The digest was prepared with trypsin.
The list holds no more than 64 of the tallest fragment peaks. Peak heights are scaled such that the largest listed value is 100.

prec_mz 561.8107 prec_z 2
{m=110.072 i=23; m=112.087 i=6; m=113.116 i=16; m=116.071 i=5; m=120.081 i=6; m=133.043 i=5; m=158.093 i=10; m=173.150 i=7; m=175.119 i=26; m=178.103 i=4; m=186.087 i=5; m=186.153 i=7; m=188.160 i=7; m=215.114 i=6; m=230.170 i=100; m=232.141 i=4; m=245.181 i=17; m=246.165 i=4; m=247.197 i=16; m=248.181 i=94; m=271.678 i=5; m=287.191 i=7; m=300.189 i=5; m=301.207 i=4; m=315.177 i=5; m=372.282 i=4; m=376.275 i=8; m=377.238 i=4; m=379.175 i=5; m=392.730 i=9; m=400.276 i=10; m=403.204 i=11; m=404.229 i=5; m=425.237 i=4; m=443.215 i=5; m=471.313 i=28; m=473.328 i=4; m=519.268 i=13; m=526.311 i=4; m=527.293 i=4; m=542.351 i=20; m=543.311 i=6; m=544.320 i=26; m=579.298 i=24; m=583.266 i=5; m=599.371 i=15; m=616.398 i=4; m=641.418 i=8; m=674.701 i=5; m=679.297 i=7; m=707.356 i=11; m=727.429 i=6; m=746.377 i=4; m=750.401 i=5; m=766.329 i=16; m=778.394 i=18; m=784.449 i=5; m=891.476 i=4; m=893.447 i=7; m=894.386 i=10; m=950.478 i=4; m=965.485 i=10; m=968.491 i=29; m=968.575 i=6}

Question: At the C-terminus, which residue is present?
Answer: Arginine [R].

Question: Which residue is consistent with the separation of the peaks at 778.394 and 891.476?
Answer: They sit 113.082 apart, and that matches leucine or isoleucine (L/I) (residue mass 113.084).

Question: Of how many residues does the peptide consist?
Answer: Residues: 8.

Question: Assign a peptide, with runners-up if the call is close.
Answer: {"(tmt)-FSDQAIGR": "very high, 99%"}

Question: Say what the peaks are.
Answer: 230.170 (whole tag), 175.119 (y1), 544.320 (y5), 579.298 (b3), 778.394 (b5), 707.356 (b4), 158.093 (y1-17), 215.114 (y2-17), 120.081 (imm F), 112.087 (imm R-17), 750.401 (a5), 232.141 (y2), 746.377 (y7), 891.476 (b6), 377.238 (b1), 527.293 (y5-17)
Apparently also in the isolation window: (tmt)-GIAAGQGASC(cam)GFGM(ox)R, charge 3, m/z 562.28; its peaks: 379.175 (y3), 400.276 (b2), 471.313 (b3), 542.351 (b4), 583.266 (y5), 599.371 (b5), 727.429 (b6), 784.449 (b7)